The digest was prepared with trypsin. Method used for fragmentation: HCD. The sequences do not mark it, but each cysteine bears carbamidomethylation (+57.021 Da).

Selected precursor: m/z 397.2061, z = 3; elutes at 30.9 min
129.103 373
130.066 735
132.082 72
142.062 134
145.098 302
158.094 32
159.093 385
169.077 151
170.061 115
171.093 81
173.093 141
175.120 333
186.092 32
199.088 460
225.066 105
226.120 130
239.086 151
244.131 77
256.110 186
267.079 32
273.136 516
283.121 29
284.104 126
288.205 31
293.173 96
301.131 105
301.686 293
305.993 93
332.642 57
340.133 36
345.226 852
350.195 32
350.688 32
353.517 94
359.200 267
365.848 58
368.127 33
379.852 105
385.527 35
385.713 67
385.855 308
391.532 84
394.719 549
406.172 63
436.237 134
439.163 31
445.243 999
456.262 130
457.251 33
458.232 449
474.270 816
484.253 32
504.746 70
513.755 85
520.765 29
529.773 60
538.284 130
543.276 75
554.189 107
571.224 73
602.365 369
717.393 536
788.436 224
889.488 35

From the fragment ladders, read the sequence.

The 3+ precursor at m/z 397.2061 corresponds to a neutral mass of 1188.596 Da.

The y ladder begins at 19.018 (water plus a proton) and is read from the C-terminus:
y1 175.120: +156.102 = R
y2 288.205: +113.085 = L/I
y3 345.226: +57.021 = G
y4 474.270: +129.044 = E
y5 602.365: +128.095 = K
y6 717.393: +115.028 = D
y7 788.436: +71.043 = A
y8 889.488: +101.052 = T
From the last y ion to the intact peptide (MH+): 300.12 = maybe H + Y, or N + W; order not shown

The steps fix (300.12 Da)TADKEGLR, where a mass stands for residues that they leave open. Read L as L or I.

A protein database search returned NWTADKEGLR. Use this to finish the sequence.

300.12 Da is NW, whose residues add up to 300.122.
Peptide mass: 1188.589 Da (calculated).

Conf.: 0.99
Fragment assignments:
y8++	445.24
y3	345.23
y4	474.27
y7++	394.72
y6	717.39
a2	273.14
Imm-W	159.09
y5	602.37
y1	175.12
int. TA-CO	145.10
y5++	301.69
y6++	359.20
y7	788.44
int. TA	173.09
y8-H2O++	436.24
y4-H2O	456.26
y9++	538.28
b2-NH3	284.10
b2	301.13
y5-NH3++	293.17
precursor-NH3+++	391.53
int. DK	244.13
b5-NH3	571.22
y7-H2O++	385.71
y9-NH3++	529.77
y8	889.49
y6-H2O++	350.20
y1-NH3	158.09
y6-NH3++	350.69
y2	288.21
b2-H2O	283.12